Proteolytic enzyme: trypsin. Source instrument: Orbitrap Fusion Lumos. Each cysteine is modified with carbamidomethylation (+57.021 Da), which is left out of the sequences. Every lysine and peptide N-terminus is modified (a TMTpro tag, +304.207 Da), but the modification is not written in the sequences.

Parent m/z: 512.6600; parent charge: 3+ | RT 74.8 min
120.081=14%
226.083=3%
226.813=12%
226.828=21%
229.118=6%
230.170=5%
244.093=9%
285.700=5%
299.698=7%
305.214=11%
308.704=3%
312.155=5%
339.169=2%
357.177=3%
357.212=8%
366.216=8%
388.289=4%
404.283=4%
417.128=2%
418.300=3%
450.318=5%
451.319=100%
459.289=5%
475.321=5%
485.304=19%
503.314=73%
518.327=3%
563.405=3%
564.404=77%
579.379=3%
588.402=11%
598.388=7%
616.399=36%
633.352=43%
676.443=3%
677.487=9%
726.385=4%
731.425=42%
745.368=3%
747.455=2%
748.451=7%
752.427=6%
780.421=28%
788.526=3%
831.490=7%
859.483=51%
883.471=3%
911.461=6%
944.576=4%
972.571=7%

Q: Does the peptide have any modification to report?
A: Yes. Reportable: deamidation on N4.

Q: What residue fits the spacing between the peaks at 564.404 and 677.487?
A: Gap of 113.083 observed, consistent with residue mass 113.084 for leucine or isoleucine (L/I).

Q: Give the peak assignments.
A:
- y1, 451.319
- y2, 564.404
- y3, 677.487
- b2, 503.314
- b3, 616.399
- b4, 731.425
- b5, 859.483
- b6, 972.571
- y4-NH3, 788.526
- b2-H2O, 485.304
- b3-H2O, 598.388
- a2, 475.321
- a3, 588.402
- a5, 831.490
- a6, 944.576
- internal IN(+0.98), 229.118
- internal N(+0.98)Q, 244.093
- internal IN(+0.98)Q, 357.177
- cleaved tag, 305.214

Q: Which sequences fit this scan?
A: PTIN(+0.98)QLIK
Est. probability: 0.99

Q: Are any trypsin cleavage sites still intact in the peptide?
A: None.

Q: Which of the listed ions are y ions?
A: y1, y2 and y3.

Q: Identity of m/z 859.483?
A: Assignment for m/z 859.483: b5, i.e. the first 5 residues (PTINQ), charge 1+.

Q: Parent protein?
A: Small ribosomal subunit protein uS12 (rpsL, Q6MJ11), residues 2 to 9.